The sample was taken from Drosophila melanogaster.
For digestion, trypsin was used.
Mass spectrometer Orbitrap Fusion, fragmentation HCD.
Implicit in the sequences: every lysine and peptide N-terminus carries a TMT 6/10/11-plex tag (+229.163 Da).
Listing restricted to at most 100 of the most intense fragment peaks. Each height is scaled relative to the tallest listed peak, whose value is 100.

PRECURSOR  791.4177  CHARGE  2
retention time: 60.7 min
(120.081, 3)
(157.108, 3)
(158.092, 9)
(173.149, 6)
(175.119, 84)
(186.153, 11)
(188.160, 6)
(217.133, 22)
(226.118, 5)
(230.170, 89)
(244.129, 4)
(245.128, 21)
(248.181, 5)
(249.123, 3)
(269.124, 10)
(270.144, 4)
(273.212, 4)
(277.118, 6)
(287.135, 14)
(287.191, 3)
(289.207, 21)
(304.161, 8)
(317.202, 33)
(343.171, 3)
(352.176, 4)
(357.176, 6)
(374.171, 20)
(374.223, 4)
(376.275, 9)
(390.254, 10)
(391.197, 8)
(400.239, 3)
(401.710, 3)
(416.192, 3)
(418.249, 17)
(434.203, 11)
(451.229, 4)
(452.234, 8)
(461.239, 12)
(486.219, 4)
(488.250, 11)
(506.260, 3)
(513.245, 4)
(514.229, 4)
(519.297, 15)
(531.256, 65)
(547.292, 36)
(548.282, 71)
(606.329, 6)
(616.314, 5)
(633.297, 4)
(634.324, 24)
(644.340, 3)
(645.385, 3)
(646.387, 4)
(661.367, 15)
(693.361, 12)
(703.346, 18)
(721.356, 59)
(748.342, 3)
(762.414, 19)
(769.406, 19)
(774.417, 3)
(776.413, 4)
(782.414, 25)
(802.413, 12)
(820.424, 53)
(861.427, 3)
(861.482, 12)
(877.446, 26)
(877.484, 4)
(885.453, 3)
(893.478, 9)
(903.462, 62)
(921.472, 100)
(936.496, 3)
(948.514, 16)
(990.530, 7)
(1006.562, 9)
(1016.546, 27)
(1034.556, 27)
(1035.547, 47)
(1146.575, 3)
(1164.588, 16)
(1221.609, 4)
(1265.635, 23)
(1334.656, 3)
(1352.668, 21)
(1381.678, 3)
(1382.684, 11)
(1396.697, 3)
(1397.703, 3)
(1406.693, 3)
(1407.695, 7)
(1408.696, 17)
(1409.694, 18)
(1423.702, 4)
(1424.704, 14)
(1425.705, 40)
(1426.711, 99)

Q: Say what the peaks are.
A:
* 175.119 = y1
* 304.161 = y2
* 451.229 = y3
* 548.282 = y4
* 661.367 = y5
* 762.414 = y6
* 861.482 = y7
* 948.514 = y8
* 1035.547 = y9
* 1164.588 = y10
* 1265.635 = y11
* 317.202 = b1
* 418.249 = b2
* 547.292 = b3
* 634.324 = b4
* 721.356 = b5
* 820.424 = b6
* 921.472 = b7
* 1034.556 = b8
* 157.108 = y1-H2O
* 158.092 = y1-NH3
* 287.135 = y2-NH3
* 434.203 = y3-NH3
* 531.256 = y4-NH3
* 644.340 = y5-NH3
* 1146.575 = y10-H2O
* 400.239 = b2-H2O
* 616.314 = b4-H2O
* 703.346 = b5-H2O
* 802.413 = b6-H2O
* 903.462 = b7-H2O
* 1016.546 = b8-H2O
* 289.207 = a1
* 390.254 = a2
* 519.297 = a3
* 606.329 = a4
* 693.361 = a5
* 893.478 = a7
* 1006.562 = a8
* 782.414 = parent-H2O²⁺
* 217.133 = int. PF-CO
* 245.128 = int. PF
* 249.123 = int. FE-CO
* 277.118 = int. FE
* 374.171 = int. PFE
* 120.081 = immonium F
* 230.170 = cleaved tag

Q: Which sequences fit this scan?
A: STESSVTIPFER 0.99

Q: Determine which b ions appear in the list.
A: b1, b2, b3, b4, b5, b6, b7 and b8.

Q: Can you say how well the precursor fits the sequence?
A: That is an error of -2.6 ppm, since the calculated m/z is 791.4197.

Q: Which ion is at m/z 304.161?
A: m/z 304.161 is identified as y2, representing the last 2 residues (ER), charge 1+.